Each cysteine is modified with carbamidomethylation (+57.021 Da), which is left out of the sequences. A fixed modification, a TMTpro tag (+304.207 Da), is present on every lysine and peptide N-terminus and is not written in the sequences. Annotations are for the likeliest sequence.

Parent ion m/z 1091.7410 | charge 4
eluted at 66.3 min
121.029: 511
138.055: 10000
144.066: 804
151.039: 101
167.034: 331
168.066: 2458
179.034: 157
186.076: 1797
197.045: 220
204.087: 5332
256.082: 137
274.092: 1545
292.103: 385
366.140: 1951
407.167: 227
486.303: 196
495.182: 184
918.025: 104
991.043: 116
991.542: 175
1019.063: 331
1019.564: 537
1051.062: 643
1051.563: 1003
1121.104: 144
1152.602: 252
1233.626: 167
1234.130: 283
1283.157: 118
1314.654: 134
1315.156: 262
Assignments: no assignments
Leading candidate: none found
Measured neutral mass: 4362.935 Da

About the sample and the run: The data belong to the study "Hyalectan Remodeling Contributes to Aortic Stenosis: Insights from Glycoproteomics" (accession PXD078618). Organism of origin: Homo sapiens. Experimental condition: material: aortic valve leaflet; extract: guanidine HCl extract, glycopeptide enriched (HILIC-Z); multiplexed groups: control valve, noncalcified and calcified regions of diseased valve, pooled reference. Protease for the digest: trypsin. Spectra from Orbitrap Ascend, fragmentation method HCD.